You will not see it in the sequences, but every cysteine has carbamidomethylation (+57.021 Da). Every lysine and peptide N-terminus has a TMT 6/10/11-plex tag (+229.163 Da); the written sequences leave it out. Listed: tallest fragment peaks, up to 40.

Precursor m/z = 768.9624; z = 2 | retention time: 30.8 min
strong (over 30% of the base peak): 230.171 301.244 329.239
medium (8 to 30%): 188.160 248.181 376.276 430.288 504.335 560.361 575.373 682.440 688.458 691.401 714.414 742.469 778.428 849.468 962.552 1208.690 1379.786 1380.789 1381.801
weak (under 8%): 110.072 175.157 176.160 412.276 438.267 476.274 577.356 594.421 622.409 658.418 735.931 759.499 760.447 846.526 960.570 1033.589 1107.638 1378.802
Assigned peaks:
whole tag 230.17
a1 301.24
b1 329.24
y1 376.28
b2-H2O 412.28
b2 430.29
y2 504.34
y3 575.37
b3 577.36
y4 688.46
b4 691.40
y5-NH3 742.47
y5 759.50
precursor-NH3++ 760.45
b5 778.43
y6 846.53
b6 849.47
y7 960.57
b7 962.55
b8 1033.59
y8 1107.64
y9 1208.69
Call: VTFNSALAQK, probability 99%
Modified residues: only the fixed ones | Calculated monoisotopic mass: 1535.9077 Da | Protein: Integral membrane protein 2B (ITM2B, Q9Y287)

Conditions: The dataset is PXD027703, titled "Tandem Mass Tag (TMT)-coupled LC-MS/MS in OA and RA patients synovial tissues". Species: Homo sapiens. Conditions of this sample: run type: fraction series; material: synovial tissue; mixed groups: rheumatoid arthritis pools and osteoarthritis pools; extract: high pH reversed-phase peptide fraction. The enzyme used for digestion was trypsin. The fragmentation method was HCD, and the measurements were made on Q Exactive.